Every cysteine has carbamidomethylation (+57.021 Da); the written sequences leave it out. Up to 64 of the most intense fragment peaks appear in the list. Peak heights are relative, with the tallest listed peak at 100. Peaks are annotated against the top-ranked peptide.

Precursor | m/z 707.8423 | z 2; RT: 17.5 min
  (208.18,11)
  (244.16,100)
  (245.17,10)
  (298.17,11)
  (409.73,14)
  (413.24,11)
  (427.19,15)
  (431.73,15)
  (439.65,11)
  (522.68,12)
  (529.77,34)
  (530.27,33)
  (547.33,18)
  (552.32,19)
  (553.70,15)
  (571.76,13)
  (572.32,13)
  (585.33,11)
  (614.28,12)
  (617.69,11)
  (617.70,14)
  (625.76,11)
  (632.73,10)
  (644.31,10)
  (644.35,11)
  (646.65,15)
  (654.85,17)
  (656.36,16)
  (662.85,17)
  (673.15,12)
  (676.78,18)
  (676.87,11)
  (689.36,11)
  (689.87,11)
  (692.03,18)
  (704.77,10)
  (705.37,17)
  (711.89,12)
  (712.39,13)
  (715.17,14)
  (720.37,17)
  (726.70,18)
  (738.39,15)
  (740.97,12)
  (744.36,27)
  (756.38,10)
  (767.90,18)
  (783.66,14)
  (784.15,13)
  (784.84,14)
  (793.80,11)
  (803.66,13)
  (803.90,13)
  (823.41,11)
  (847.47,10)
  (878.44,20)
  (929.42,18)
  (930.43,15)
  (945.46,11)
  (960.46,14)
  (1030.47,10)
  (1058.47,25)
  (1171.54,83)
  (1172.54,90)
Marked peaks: 614.28 = y5, 1171.54 = y10, 744.36 = b6, 529.77 = b9(2+) +GQE, 244.16 = y2 or b2, 929.42 = y8 or b8, 1058.47 = y9 or b9
Putative IDs: {"RSLEEEGQELPQ": "55%", "something unlisted": "45%"}

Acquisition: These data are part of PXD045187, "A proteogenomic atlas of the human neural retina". The sample derives from Homo sapiens. Experimental condition: material: neural retina; clinical group: healthy (no visual impairment). Proteins were subjected to digestion with chymotrypsin. Data were collected on timsTOF Pro 2. MS2 resolution: low (0.5 m/z tolerance).